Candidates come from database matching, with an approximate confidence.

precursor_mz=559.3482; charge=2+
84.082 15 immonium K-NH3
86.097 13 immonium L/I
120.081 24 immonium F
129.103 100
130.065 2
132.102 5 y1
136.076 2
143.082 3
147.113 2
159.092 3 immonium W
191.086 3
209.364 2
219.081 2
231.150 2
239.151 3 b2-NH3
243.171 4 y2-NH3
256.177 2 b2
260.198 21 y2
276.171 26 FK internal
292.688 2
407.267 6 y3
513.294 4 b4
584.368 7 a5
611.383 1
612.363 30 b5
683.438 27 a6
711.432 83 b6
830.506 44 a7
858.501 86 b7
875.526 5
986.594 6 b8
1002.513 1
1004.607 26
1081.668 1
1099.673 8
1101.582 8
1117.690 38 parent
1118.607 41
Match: VRAWVVFKL
Estimated confidence: 0.99
Mods: none | Calculated mass: 1116.6808 Da | Mass error: +0.9 ppm | Explained intensity: 68% | Bond coverage: 6 of 8 | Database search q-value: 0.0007 | Protein match: Delta(24)-sterol reductase (DHCR24, Q15392) | Location: 52-60 | Measured neutral mass: 1116.682 Da | Order not fixed by the main ion series: V1-R2, A3-W4

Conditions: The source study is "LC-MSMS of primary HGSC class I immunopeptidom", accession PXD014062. Sample origin: Homo sapiens. Sample details: material: ovarian tumor tissue; clinical group: high-grade serous ovarian carcinoma; extract: MHC class I immunoprecipitated peptides (W6/32). The peptides under study were measured in the absence of a protease digestion step. Instrument for these spectra: Q Exactive HF.